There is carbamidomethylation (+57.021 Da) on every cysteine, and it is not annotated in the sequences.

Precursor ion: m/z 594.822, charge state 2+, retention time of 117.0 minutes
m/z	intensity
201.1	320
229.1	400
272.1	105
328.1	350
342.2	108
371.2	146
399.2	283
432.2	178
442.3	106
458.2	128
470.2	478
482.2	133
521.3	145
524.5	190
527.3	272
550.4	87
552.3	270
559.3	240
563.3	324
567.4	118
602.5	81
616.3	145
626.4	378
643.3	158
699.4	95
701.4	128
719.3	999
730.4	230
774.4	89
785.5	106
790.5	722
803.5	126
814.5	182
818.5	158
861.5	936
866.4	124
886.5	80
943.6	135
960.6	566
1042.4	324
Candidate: DLVAAGVMEGVK
Reliability: 0.99
PTMs: none
Elemental formula: C51H89N13O17S
Intensity explained: 70%
Bonds covered: 9 of 11
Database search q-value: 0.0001
Order not shown by the fragments: D1-L2, G10-V11
Labelled peaks: {"201.1": "a2", "229.1": "b2", "328.1": "b3", "371.2": "a4", "399.2": "b4", "432.2": "y4", "442.3": "a5", "470.2": "b5", "527.3": "b6", "563.3": "y5", "626.4": "b7", "701.4": "y7-H2O", "719.3": "y7", "790.5": "y8", "861.5": "y9", "886.5": "b9", "943.6": "b10 or y10-NH3", "960.6": "y10", "1042.4": "b11"}

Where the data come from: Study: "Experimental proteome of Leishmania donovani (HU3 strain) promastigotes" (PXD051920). Source organism: Leishmania donovani. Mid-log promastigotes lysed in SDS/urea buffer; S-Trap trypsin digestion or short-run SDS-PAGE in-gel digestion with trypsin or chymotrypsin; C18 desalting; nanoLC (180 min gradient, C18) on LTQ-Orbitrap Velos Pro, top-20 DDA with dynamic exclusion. Sample conditions: strain: HU3; material: promastigote cells; time: mid-logarithmic growth phase; medium: RPMI with 10% fetal bovine serum and hemin. Digest: trypsin. Mass spectrometer: LTQ Orbitrap Velos. Expect fragment mass errors of up to 0.5 m/z.